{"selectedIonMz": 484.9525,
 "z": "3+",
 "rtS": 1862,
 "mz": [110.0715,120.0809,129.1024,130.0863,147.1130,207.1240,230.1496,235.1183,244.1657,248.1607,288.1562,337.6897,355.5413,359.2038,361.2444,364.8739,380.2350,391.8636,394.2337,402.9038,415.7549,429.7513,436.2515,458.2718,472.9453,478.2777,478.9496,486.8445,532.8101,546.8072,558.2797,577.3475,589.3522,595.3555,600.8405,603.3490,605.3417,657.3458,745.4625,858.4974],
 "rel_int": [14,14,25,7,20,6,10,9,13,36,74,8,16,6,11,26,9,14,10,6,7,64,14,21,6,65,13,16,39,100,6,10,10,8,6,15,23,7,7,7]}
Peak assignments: 147.1130 is y1, 248.1607 is y2, 361.2444 is y3, 595.3555 is y5, 288.1562 is b4²⁺, 337.6897 is b5²⁺, 394.2337 is b6²⁺, 858.4974 is b7, 429.7513 is b7²⁺, 478.2777 is b8²⁺, 546.8072 is b9²⁺, 603.3490 is b10²⁺, 129.1024 is y1-H2O, 130.0863 is y1-NH3, 230.1496 is y2-H2O, 577.3475 is y5-H2O, 558.2797 is b4-NH3, 657.3458 is b5-NH3, 478.9496 is parent-H2O³⁺, 207.1240 is int(PH-CO), 235.1183 is int(PH), 110.0715 is H immonium, 120.0809 is F immonium
Shortlist:
- RRFDVLAPHLTK, 99%
Formula: C66H109N21O16
Calculated mass: 1451.8361 Da
Intensity explained: 69%
Organism: Homo sapiens
Order taken from the database: R1-D4

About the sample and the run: The biological source of the sample is Homo sapiens. Structural study of the dynactin complex combining cryo-EM with crosslinking mass spectrometry to build models of the shoulder and pointed end. Purified dynactin was crosslinked with BS3, digested, and crosslinked peptides were enriched by strong cation exchange and size exclusion chromatography fractionation before LC-MS/MS; crosslinks support subunit assignment. Sample details: run type: fraction series; material: purified dynactin complex from brain; treatment: BS3 crosslinking; dose: 1.5 mM BS3; time: 2 hours crosslinking at 4 °C; extract: strong cation exchange crosslink enrichment; fraction: SCX fractions 24-27. The proteins had been digested by trypsin. Acquisition was done on Orbitrap Fusion Lumos.